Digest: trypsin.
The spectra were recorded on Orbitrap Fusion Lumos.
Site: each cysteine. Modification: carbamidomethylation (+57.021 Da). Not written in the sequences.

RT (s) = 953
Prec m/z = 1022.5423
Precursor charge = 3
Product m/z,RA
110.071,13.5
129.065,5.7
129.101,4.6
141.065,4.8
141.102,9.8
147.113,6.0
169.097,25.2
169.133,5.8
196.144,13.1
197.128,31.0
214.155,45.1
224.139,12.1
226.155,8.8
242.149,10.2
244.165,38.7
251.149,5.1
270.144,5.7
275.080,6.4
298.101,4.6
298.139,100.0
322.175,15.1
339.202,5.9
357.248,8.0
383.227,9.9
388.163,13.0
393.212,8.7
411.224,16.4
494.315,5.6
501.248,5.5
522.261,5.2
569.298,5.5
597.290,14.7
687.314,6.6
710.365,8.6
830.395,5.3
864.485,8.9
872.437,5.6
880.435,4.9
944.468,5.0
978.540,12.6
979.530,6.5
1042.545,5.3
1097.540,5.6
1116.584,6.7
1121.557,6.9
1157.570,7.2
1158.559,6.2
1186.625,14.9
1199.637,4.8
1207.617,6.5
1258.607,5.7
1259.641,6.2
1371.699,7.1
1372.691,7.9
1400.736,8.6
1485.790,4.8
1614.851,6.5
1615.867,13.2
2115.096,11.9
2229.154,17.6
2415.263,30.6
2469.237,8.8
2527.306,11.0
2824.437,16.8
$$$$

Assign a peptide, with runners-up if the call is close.
  QLPAEIGELCNLITLDVAHNQLEHLPK (confidence 0.99)

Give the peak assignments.
y1 = 147.11, y2 = 244.17, y3 = 357.25, y4 = 494.32, y7 = 864.49, y8 = 978.54, y10 = 1186.63, y12 = 1400.74, y14 = 1614.85, y18 = 2115.10, y21++ = 1207.62, y22 = 2527.31, y25 = 2824.44, b2 = 242.15, b3 = 339.20, y1-H2O = 129.10, y2-H2O = 226.16, b2-H2O = 224.14, b3-NH3 = 322.18, b4-NH3 = 393.21, b5-NH3 = 522.26, a2 = 214.16, int. PAE = 298.14, int. LCN = 388.16, int. LPAE = 411.22, int. LCNL = 501.25, int. PAEIGE = 597.29, Imm-H = 110.07

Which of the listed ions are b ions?
b2 and b3.

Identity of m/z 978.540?
Ion y8 is the peak at m/z 978.540: the last 8 residues (NQLEHLPK), charge 1+.

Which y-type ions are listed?
y1, y2, y3, y4, y7, y8, y10, y12, y14, y18, y21, y22 and y25.

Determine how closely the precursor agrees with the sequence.
That is an error of +1.1 ppm, since the calculated m/z is 1022.5411.